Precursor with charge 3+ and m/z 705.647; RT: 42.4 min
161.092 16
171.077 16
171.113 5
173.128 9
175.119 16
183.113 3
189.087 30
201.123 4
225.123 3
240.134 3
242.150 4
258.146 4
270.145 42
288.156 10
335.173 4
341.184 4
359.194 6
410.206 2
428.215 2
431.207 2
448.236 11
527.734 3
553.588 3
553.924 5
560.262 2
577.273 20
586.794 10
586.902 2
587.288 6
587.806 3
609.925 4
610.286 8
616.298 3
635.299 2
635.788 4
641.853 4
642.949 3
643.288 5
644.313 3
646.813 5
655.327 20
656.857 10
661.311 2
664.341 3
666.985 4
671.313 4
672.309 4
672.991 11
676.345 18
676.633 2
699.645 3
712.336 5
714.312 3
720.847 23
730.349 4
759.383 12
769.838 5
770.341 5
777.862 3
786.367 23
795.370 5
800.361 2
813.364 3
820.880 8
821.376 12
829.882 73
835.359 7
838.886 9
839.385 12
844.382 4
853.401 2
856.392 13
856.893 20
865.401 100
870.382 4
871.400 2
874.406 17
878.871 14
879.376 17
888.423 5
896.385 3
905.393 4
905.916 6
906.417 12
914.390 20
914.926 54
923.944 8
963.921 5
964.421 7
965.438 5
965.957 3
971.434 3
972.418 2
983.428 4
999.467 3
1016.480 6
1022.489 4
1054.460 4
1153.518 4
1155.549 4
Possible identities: {"STVASMMHRQET(ph)VEC(cam)LR": 0.99}
Mods: phosphorylation on T12 and carbamidomethylation on C15; Molecular formula: C81H140N27O31PS3; Monoisotopic mass: 2113.9108 Da; Matched intensity: 71%; Bond coverage: 11 of 16; Precursor neutral mass: 2113.919 Da; Residues the ladder does not order: M7-H8, R9-T12, C15-L16
Labelled peaks: y14-98^2 865.401, y13-98^2 829.882, y15-98^2 914.926, b3-18 270.145, b2 189.087, b13-98^2 720.847, y12-98^2 786.367, b6 577.273, y10-98^2 655.327, y14^2 914.390, y5 676.345, y13^2 iso1 879.376, a2 161.092, b2-18 171.077, y1 175.119, y13^2 878.871, y6-98 759.383, p-98^3 672.991, y3 448.236, b3 288.156, y9-98^2 586.794, internal TV-28 173.128, y15^2 iso1 964.421, y12^2 835.359, b4 359.194, y8-98 1016.480, b13^2 iso1 770.341, y7-98 888.423, y15^3 iso1 643.288, y15^2 963.921, internal VA 171.113, b13^2 769.838, b4-18 341.184, internal TV 201.123, y14-18^2 905.393, y14^3 609.925, internal VAS 258.146, b12-98^2 671.313, y9^2 635.788, internal VAS-18 240.134, y15^3 642.949, internal TV-18 183.113, p-18^3 699.645, y3-17 431.207, b5-18 428.215, y16^3 676.633

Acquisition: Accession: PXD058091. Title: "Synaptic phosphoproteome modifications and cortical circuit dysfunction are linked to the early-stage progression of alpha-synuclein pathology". Biological source: Mus musculus. Sample conditions: strain: C57; material: sensorimotor cortex homogenate; treatment: monomeric alpha-synuclein (control); time: 3 months post-injection; extract: phosphopeptide enrichment (PolyMAC). Protein digestion was performed with trypsin. MS/MS on Orbitrap Fusion Lumos, fragmentation by HCD.